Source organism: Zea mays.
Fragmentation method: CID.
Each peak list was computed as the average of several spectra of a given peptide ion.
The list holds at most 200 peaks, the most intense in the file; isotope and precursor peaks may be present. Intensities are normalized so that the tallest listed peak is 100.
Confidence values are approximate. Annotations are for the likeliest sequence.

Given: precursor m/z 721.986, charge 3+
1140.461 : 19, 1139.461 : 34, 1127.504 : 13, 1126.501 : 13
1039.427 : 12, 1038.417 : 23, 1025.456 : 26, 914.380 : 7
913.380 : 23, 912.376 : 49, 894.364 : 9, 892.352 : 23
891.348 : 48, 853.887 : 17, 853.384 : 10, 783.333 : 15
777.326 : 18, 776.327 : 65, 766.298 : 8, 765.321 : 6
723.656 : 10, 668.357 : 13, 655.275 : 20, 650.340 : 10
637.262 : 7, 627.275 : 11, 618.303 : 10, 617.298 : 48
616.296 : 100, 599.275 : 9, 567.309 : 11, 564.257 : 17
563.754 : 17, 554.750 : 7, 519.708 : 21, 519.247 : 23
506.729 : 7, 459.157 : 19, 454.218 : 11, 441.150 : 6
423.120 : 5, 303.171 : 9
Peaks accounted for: 616.296 [y5+], 776.327 [y6+], 912.376 [b9+], 891.348 [y7+], 617.298 [y5+ isotope], 1139.461 [y9+], 1025.456 [b10+], 913.380 [b9+ isotope], 1038.417 [y8+], 519.247 [y4+], 892.352 [y7+ isotope], 519.708 [y8++], 655.275 [b7+], 459.157 [b5+], 1140.461 [y9+ isotope], 777.326 [y6+ isotope], 853.887 [y14++ isotope], 783.333 [b8+], 1126.501 [b11+], 1127.504 [b11+ isotope], 668.357 [internal-PVQEIT], 1039.427 [y8+ isotope], 567.309 [internal-PVQEI], 627.275 [a7+], 454.218 [internal-PVQE], 618.303 [y5+ 2nd isotope], 853.384 [y14++], 894.364 [b9-H2O+], 303.171 [y2+], 599.275 [y5-NH3+], 766.298 [b8-NH3+], 914.380 [b9+ 2nd isotope], 637.262 [b7-H2O+], 441.150 [b5-H2O+], 765.321 [b8-H2O+], 423.120 [internal-FDC(cam)]
Call: GGPSC(cam)PVQEITFDC(cam)PSEQR
Certainty: 99%
Modified residues: carbamidomethylation on C5 and carbamidomethylation on C14 | Theoretical neutral mass: 2162.9361 Da | Intensity explained: 92% | Residues whose order the peaks leave open: G1-C5, P6-V7, S16-E17, Q18-R19